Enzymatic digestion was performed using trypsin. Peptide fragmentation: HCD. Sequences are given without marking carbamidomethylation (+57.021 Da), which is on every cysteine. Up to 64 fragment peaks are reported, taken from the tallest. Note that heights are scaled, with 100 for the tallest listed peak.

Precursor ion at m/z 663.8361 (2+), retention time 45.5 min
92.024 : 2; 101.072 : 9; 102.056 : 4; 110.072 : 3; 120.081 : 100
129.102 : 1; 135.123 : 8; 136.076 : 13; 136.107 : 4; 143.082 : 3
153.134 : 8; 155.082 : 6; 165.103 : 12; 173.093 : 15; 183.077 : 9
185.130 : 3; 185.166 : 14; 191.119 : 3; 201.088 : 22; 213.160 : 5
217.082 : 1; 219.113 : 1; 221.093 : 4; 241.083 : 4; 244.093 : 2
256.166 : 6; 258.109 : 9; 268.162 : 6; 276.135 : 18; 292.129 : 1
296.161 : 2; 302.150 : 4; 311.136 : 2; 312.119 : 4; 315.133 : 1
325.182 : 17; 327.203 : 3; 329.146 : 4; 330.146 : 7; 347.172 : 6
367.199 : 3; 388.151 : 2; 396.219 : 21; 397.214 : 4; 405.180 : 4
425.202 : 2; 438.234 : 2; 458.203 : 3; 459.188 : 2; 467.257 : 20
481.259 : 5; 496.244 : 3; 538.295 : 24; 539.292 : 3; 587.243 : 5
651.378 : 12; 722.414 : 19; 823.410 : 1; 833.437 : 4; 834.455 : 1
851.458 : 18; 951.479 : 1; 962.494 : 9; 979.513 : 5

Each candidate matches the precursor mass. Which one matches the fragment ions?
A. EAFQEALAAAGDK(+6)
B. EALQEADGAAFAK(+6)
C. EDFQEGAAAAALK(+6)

EAFQEALAAAGDK(+6), choice A. Matched b and y ions: 11 for A, 2 for B and 1 for C.

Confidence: very high, 99%
Marked peaks: immonium Q 101.072 | a1 102.056 | immonium F 120.081 | y1-H2O 135.123 | y1-NH3 136.107 | AA internal 143.082 | y1 153.134 | a2 173.093 | b2-H2O 183.077 | AL internal 185.130 | AF-CO internal 191.119 | b2 201.088 | AF internal 219.113 | AGD internal 244.093 | ALA internal 256.166 | QE internal 258.109 | y2 268.162 | FQ internal 276.135 | QEA-H2O internal 311.136 | AAGD internal 315.133 | y3 325.182 | ALAA internal 327.203 | QEA internal 329.146 | b3-H2O 330.146 | AFQ internal 347.172 | y4 396.219 | FQE internal 405.180 | b4-H2O 458.203 | b4-NH3 459.188 | y5 467.257 | y10-H2O 2+ 481.259 | y6 538.295 | b5-H2O 587.243 | y7 651.378 | y8 722.414 | y9 851.458 | y10-NH3 962.494 | y10 979.513